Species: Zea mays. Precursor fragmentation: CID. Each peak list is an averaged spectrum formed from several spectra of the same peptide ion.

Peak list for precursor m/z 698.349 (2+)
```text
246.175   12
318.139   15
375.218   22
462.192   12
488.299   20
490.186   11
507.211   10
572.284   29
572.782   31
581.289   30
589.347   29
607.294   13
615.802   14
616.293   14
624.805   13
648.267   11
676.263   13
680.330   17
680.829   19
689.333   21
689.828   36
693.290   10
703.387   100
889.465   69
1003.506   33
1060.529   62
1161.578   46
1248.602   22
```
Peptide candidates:
#1 FSTGNWNTLEVK (confidence 99%)
Elemental formula: C63H94N16O20
Explained intensity: 90%
Bond coverage: 10 of 11
Peak annotations: y2 246.175 | b3-H2O 318.139 | y3 375.218 | y4 488.299 | b5-NH3 490.186 | b5 507.211 | y10-H2O++ 572.284 | y10-NH3++ 572.782 | y10++ 581.289 | y5 589.347 | y11-H2O++ 615.802 | y11-NH3++ 616.293 | y11++ 624.805 | b6-NH3 676.263 | prec-H2O++ 689.333 | prec-NH3++ 689.828 | b6 693.290 | y6 703.387 | y7 889.465 | y8 1003.506 | y9 1060.529 | y10 1161.578 | y11 1248.602